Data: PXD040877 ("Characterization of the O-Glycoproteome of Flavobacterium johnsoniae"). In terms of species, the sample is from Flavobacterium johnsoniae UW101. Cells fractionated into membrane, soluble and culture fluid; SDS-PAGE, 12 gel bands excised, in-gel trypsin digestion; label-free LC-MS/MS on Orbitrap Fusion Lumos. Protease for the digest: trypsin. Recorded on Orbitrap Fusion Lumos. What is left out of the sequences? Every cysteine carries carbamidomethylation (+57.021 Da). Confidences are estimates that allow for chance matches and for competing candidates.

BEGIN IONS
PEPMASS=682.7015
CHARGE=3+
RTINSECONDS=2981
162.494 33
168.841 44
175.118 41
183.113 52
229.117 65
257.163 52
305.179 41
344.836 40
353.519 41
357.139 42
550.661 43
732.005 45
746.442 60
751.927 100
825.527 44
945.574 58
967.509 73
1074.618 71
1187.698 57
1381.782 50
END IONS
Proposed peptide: LDDSITDVIEKAAKEISAK (fairly confident)
Modified residues: none
Chemical formula: C88H152N22O33
Calculated monoisotopic mass: 2045.0892 Da
Error: -3.2 ppm
Bonds covered: 7 of 18
From protein: ATP synthase subunit alpha (atpA, A5FL34)
Organism: Flavobacterium johnsoniae
Precursor neutral mass: 2045.083 Da
Ion assignments:
  305.179 y3+
  746.442 y7+
  945.574 y9+
  1074.618 y10+
  1187.698 y11+
  751.927 y14++
  229.117 b2+